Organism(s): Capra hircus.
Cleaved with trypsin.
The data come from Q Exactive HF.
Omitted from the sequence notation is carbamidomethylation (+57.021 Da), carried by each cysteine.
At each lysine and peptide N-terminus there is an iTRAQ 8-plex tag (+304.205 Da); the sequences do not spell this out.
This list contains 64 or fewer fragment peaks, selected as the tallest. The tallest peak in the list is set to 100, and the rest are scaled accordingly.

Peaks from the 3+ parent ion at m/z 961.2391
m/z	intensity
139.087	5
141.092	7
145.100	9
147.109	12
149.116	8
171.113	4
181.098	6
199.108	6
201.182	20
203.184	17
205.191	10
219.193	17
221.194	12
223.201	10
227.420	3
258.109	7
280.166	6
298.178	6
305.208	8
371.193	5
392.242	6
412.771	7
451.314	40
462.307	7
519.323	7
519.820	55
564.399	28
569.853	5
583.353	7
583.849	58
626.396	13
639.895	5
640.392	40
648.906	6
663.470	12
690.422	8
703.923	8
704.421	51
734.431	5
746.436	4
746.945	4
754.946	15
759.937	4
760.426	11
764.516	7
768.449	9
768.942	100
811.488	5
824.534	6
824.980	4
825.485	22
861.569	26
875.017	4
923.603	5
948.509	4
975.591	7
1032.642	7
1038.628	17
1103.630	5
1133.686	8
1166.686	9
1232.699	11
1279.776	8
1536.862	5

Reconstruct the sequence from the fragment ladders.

Precursor neutral mass is 2880.695 Da (m/z 961.2391, charge state 3+).

y series, read from the C-terminus, beginning at water plus a proton (19.018):
y1 451.314: +432.296 = K(+304.21)
y2 564.399: +113.085 = L/I
y3 663.470: +99.071 = V
y4 764.516: +101.046 = T
y5 861.569: +97.053 = P
y7 1032.642: +171.073 = perhaps G + N (order unknown)
y8 1133.686: +101.044 = T
What remains between the final y ion and the whole peptide (MH+)? 1748.02 = a stretch that the mass alone does not identify

The b ladder begins at 1.007 (a proton) and is read from the N-terminus:
b1 392.242: +391.235 = S with the terminal +304.21
b2 824.534: +432.292 = K(+304.21)
b3 923.603: +99.069 = V
b4 1038.628: +115.025 = D
b5 1166.686: +128.058 = Q
b6 1279.776: +113.090 = L/I
b8 1536.862: +257.086 = perhaps C(+57.02) + P, or E + Q (order unknown)

From b 1536.862, y 1133.686 and the neutral mass: 212.16 = perhaps L/I + V (order unknown)

What the steps support is SKVDQL(257.086 Da)(212.16 Da)T(171.073 Da)PTVLK; they leave the rest open. Any L could be I.

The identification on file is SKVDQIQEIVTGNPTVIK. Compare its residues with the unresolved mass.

QE accounts for the 257.086 gap (calc. 257.101).
IV accounts for the 212.16 gap (calc. 212.152).
GN accounts for the 171.073 gap (calc. 171.064).
Its calculated mass is 2880.705 Da, and the precursor gives 2880.695.

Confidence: almost certain, 99%
Annotation: b(8)^2 768.942 | b(5)^2 583.849 | b(4)^2 519.820 | b(7)^2 704.421 | y(1) 451.314 | b(6)^2 640.392 | y(2) 564.399 | y(5) 861.569 | b(9)^2 825.485 | b(4) 1038.628 | y(3) 663.470 | b(8)-NH3^2 760.426 | b(5) 1166.686 | y(8) 1133.686 | b(6) 1279.776 | b(3)^2 462.307 | b(2)^2 412.771 | y(4) 764.516 | internal-QE 258.109 | y(7) 1032.642 | internal-PT 199.108 | internal-PT-H2O 181.098 | b(1) 392.242 | b(2) 824.534 | b(3) 923.603 | internal-IQE 371.193 | b(8) 1536.862 | b(10)^2 875.017 | b(8)-H2O^2 759.937 | internal-PT-CO 171.113